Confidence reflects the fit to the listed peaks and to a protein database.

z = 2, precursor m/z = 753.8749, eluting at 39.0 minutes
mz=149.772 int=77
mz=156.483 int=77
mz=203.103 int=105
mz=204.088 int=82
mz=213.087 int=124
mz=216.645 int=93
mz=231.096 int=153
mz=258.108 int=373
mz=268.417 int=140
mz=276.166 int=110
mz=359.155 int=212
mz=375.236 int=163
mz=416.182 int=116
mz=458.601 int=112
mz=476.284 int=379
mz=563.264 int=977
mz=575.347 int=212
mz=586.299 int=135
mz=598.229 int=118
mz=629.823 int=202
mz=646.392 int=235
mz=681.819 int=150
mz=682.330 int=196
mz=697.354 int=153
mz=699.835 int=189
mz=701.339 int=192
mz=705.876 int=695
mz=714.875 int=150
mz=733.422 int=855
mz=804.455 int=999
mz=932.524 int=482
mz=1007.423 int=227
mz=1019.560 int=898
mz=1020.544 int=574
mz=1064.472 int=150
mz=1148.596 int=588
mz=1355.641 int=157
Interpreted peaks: [(276.166, "y2"), (375.236, "y3"), (476.284, "y4"), (575.347, "y5"), (646.392, "y6"), (733.422, "y7"), (804.455, "y8"), (932.524, "y9"), (1019.560, "y10"), (1148.596, "y11"), (231.096, "b2"), (359.155, "b3"), (629.823, "y12-H2O^2+"), (213.087, "b2-H2O"), (203.103, "a2"), (258.108, "int EQ")]
Call: TEQESQASAVTVTR (prob. 0.99)
Modified residues: none
Elemental formula: C60H103N19O26
Calculated mass: 1505.7322 Da
Precursor error: +2.0 ppm
Matched intensity: 56%
Bond coverage: 11 of 13
From protein: Mitochondrial Rho GTPase 1 (RHOT1, Q8IXI2)
Location: 390-403
Taxon: Homo sapiens
Residues whose order the peaks leave open: T1-E2, T13-R14

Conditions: Biological source: Homo sapiens. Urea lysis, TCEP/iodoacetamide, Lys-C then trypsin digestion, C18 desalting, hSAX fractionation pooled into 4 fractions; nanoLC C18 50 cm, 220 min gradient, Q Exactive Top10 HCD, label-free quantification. Sample details: strain: NB4; material: cells; medium: RPMI-1640; method: label-free nanoLC-MS/MS, Q Exactive, Top10 HCD. MS2 fragmentation method: HCD.